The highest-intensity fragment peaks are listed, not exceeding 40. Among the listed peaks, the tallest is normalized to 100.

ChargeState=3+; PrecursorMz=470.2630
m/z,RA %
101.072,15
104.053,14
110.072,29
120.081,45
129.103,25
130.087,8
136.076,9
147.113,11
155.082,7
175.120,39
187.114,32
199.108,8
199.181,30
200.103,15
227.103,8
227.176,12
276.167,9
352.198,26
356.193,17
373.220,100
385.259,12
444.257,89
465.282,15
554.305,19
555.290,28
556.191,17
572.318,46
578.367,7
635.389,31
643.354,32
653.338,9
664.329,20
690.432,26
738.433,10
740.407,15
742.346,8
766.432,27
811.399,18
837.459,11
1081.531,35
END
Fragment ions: 175.12 (y1); 276.17 (y2); 373.22 (y3); 187.11 (y3++); 444.26 (y4); 572.32 (y5); 643.35 (y6); 352.20 (b3); 465.28 (b4); 578.37 (b5); 635.39 (b6); 766.43 (b7); 837.46 (b8); 356.19 (y3-NH3); 554.31 (y5-H2O); 555.29 (y5-NH3); 738.43 (a7); 199.11 (int PT); 199.18 (int LL-CO); 200.10 (int AQ); 227.18 (int LL); 101.07 (immonium Q); 104.05 (immonium M); 110.07 (immonium H)
Match: LTHLLGMAQAPTR [firm, 99%]
Mods: none; Precursor mass error: +1.1 ppm; Bonds covered: 10 of 12; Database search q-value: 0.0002; Source protein: Eukaryotic translation initiation factor 3 subunit A (TIF32, A0A8S8ZVP5); Protein positions: 395-407; Observed mass: 1407.767 Da; Stretches of unproven order: L1-H3

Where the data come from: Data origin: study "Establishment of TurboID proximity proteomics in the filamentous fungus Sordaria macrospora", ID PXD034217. This one is from Sordaria macrospora. Sample conditions: material: mycelium; medium: Sordaria Westergaard's medium with 50 nM biotin and 40 mg/L arginine; time: 4 days growth; treatment: biotin boost 10 µM, 30 min; extract: biotin affinity purification (Strep-Tactin). Proteins were cut into peptides with trypsin. The measurements were made on Q Exactive HF. These are deconvoluted peaks, so an ion of higher charge, the precursor included, can appear at its 1+ m/z.